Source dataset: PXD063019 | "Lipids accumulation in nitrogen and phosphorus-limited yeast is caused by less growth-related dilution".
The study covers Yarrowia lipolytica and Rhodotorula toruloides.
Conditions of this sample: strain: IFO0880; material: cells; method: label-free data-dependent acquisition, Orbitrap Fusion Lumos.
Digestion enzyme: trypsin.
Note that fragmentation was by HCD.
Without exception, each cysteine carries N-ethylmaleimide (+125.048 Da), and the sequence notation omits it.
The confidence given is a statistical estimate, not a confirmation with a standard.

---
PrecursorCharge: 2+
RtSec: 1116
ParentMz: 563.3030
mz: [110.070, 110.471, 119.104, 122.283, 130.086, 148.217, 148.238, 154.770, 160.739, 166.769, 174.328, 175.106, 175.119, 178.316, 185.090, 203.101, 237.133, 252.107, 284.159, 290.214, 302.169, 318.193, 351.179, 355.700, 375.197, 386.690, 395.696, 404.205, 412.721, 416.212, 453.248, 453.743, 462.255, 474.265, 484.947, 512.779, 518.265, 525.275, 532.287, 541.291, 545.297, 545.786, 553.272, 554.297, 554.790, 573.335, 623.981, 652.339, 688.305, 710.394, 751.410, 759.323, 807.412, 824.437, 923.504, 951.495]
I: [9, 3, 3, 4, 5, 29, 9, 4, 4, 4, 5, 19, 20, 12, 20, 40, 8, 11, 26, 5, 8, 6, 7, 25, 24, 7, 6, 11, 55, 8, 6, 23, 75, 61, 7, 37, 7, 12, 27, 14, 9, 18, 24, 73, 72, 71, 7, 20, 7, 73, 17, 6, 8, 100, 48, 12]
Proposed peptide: TTVNHVVAER
Est. probability: 0.99
Modified residues: none | Elemental formula: C47H80N16O16 | Error: -2.1 ppm | Intensity explained: 83% | Bonds covered: 8 of 9
Assignments:
* 110.070 = Imm-H
* 175.106 = a2+
* 175.119 = y1+
* 185.090 = b2-H2O+
* 203.101 = b2+
* 237.133 = HV internal
* 252.107 = NH internal
* 284.159 = b3-H2O+
* 302.169 = b3+
* 351.179 = VNH internal
* 355.700 = y6++
* 375.197 = y3+
* 404.205 = y7-NH3++
* 412.721 = y7++
* 416.212 = b4+
* 453.248 = y8-H2O++
* 453.743 = y8-NH3++
* 462.255 = y8++
* 474.265 = y4+
* 512.779 = y9++
* 525.275 = a5+
* 553.272 = b5+
* 554.297 = parent-H2O++
* 554.790 = parent-NH3++
* 573.335 = y5+
* 652.339 = b6+
* 710.394 = y6+
* 751.410 = b7+
* 807.412 = y7-NH3+
* 824.437 = y7+
* 923.504 = y8+
* 951.495 = b9+